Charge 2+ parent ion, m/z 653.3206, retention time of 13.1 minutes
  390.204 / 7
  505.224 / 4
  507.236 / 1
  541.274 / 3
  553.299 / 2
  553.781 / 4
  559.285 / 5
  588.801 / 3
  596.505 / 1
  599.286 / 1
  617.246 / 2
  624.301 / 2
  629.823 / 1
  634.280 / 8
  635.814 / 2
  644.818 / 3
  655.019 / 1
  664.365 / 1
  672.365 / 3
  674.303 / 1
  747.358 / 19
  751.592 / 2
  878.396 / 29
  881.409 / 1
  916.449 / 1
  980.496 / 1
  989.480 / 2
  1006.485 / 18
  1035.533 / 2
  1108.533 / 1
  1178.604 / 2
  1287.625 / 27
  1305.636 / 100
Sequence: EAVKMLEDSQR
Est. probability: 0.99
Lower-ranked matches: -
Mods: none | Calculated monoisotopic mass: 1304.6395 Da | Intensity explained: 80% | Backbone bonds with an ion: 8 of 10 | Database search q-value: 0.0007 | Measured neutral mass: 1304.627 Da | Order not fixed by the main ion series: S9-R11
Fragment annotation: parent (1305.636), y7 (878.396), y6 (747.358), y8 (1006.485), y5 (634.280), y3 (390.204), b5 (559.285), y4 (505.224), b5-H2O (541.274), parent-NH3^2 (644.818), y10^2 (588.801), b6 (672.365), y9^2 (553.299), y5-NH3 (617.246), y8-NH3 (989.480), b8 (916.449)

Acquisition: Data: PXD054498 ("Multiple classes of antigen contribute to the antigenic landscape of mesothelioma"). This sample is of Homo sapiens origin. Recorded for this sample: material: pleural effusion cells; clinical group: epithelioid malignant pleural mesothelioma; extract: HLA class I peptides (W6/32 immunoprecipitation). No digest: the peptides were measured without adding a protease. The experiment used Bruker Daltonics timsTOF series as its mass spectrometer.